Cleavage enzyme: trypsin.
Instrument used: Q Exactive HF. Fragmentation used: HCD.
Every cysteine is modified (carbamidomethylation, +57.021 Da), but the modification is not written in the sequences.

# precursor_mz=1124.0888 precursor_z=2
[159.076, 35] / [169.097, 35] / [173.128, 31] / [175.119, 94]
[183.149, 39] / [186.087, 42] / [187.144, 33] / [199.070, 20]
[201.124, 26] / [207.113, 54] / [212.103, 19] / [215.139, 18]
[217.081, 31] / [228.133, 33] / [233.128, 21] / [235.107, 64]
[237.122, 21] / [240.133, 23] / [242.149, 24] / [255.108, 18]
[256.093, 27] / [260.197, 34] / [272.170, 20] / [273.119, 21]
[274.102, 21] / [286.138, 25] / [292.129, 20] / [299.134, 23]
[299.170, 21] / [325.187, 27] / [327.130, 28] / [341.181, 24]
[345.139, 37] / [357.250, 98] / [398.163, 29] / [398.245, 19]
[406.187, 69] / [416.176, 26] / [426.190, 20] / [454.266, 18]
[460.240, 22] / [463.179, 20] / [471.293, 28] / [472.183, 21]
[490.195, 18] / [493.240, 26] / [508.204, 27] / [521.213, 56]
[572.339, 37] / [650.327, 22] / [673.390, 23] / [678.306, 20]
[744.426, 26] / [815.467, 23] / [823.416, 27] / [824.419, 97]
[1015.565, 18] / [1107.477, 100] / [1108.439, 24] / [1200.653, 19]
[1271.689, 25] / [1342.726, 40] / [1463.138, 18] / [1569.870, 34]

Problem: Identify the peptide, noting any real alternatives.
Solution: {"YAGTDAVNIAAANSLAATTNPLK": 0.99}

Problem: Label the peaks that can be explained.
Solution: 207.113 a2 | 235.107 b2 | 255.108 int(ANS-H2O) | 256.093 int(GTD-H2O) | 260.197 y2 | 273.119 int(ANS) | 274.102 int(GTD) | 286.138 int(DAV) | 292.129 b3 | 299.170 int(NIA) | 325.187 int(NPL) | 345.139 int(AGTD) | 357.250 y3 | 454.266 y4-NH3 | 471.293 y4 | 490.195 b5-H2O | 508.204 b5 | 572.339 y5 | 673.390 y6 | 678.306 b7 | 744.426 y7 | 815.467 y8 | 1015.565 y10 | 1200.653 y12 | 1271.689 y13 | 1342.726 y14 | 1569.870 y16

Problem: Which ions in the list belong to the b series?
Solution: b2, b3, b5 and b7.

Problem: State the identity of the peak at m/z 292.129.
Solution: m/z 292.129 is assigned as b3, that is, the first 3 residues (YAG), charge 1+.

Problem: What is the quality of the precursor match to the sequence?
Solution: The error is +3.9 ppm, given a calculated m/z of 1124.0844.

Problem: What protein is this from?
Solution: Uncharacterized protein (CHLRE_09g392867v5, A0A2K3DCH9), residues 3058 to 3080; number of other genes with the same peptide: 1.